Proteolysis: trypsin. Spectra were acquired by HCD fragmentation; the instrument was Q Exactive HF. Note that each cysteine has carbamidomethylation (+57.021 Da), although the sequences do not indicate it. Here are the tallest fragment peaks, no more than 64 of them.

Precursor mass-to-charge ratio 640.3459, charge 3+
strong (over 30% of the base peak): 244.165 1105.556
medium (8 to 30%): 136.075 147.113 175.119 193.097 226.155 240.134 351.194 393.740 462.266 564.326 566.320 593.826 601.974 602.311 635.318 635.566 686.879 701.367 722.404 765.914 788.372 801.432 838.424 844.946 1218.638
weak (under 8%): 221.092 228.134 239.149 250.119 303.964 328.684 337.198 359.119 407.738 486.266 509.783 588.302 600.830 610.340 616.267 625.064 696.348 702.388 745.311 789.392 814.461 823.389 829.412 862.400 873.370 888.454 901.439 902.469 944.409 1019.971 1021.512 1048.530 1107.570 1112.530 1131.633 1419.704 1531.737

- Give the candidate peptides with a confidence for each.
  KQLGHHIGFLSVQDDPK
Confidence: 0.90

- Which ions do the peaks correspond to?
  y1 (147.113); y2-H2O (226.155); internal-VQ (228.134); b2-H2O (239.149); b2-NH3 (240.134); y2 (244.165); b6²⁺ (351.194); internal-QDD (359.119); b7²⁺ (407.738); b9²⁺ (509.783); b5 (564.326); b10²⁺ (566.320); b11-H2O²⁺ (600.830); y7 (788.372); b7 (814.461); b15-H2O²⁺ (829.412); b15²⁺ (838.424); y9 (1048.530); y10 (1105.556); b10 (1131.633); y11 (1218.638); y14-H2O (1531.737)
Likely co-fragmented peptide: GYNAQEYYDR, charge 2, m/z 639.77; its peaks: y1 (175.119); b2 (221.092); y4 (616.267); y5 (745.311); y6 (873.370); y7 (944.409)